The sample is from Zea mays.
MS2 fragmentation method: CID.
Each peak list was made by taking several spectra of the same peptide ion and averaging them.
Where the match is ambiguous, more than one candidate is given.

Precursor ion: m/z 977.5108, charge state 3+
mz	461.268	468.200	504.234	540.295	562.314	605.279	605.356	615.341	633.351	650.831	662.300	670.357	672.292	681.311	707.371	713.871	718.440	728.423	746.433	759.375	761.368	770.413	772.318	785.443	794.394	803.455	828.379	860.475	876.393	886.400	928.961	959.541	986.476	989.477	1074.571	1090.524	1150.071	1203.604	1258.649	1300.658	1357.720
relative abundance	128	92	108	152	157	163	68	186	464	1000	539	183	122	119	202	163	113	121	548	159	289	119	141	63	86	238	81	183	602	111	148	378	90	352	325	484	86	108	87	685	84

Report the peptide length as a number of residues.
28 residues in total.

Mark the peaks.
ion	m/z
y_12++	650.83
y_12+	1300.66
y_8+	876.39
b_7+	746.43
y_6+	662.30
y_10+	1090.52
b_6+	633.35
b_10+	959.54
y_9+	989.48
b_11+	1074.57
y_7+	761.37
b_8+	803.46
y_13++	707.37
b_6-H2O+	615.34
b_9+	860.48
y_5+	605.28
b_5+	562.31
internal-PITID	540.30
y_17++	928.96
b_4+	461.27
b_7-H2O+	728.42
a_7+	718.44
y_4+	504.23
y_11+	1203.60
y_18++	986.48
b_13+	1258.65
b_14+	1357.72
a_6+	605.36
b_8-H2O+	785.44

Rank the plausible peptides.
LALYTALGGVDPSVC[Carbamidomethyl]LPITIDVGTNNEK, 99%

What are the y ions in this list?
y4, y5, y6, y7, y8, y9, y10, y11, y12, y13, y17 and y18.

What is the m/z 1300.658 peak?
m/z 1300.658 is identified as y_12+, representing the last 12 residues (PITIDVGTNNEK), charge 1+.